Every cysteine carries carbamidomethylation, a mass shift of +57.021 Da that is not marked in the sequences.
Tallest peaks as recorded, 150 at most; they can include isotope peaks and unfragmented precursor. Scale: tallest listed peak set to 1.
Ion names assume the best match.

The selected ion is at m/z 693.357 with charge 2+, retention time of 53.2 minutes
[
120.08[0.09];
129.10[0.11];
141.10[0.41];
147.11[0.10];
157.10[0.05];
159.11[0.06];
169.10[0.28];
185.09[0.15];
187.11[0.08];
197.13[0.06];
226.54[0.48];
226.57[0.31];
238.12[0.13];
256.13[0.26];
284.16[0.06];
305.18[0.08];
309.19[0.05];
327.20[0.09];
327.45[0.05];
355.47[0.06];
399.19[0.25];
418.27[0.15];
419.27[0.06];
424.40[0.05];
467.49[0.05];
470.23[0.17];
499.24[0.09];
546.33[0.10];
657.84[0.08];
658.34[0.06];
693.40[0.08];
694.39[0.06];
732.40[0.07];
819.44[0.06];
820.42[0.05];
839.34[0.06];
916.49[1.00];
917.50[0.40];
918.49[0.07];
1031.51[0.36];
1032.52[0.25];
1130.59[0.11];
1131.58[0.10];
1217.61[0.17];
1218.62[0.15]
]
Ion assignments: 129.10: y1-H2O; 141.10: a2; 147.11: y1; 157.10: int(PS-CO); 159.11: int(SV-CO); 169.10: b2; 185.09: int(PS); 187.11: int(SV); 238.12: b3-H2O; 256.13: b3; 284.16: int(PSV); 305.18: y3; 399.19: int(PSVD); 418.27: y4; 419.27: y4 isotope; 470.23: b5; 546.33: y5; 657.84: y12 2+; 658.34: y12 2+ isotope; 732.40: y6; 819.44: y7; 916.49: y8; 917.50: y8 isotope; 918.49: y8 2nd isotope; 1031.51: y9; 1032.52: y9 isotope; 1130.59: y10; 1131.58: y10 isotope; 1217.61: y11; 1218.62: y11 isotope
Suggested sequence: APSVDPSWQLGTK
Certainty: 0.99
PTMs: none; Molecular formula: C62H96N16O20; Calculated monoisotopic mass: 1384.6987 Da; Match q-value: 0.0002; Measured neutral mass: 1384.699 Da; Stretches of unproven order: G11-T12

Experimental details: The sample was obtained from Fomitopsis pinicola. The digestion used trypsin. Spectra were acquired on Orbitrap Exploris 480.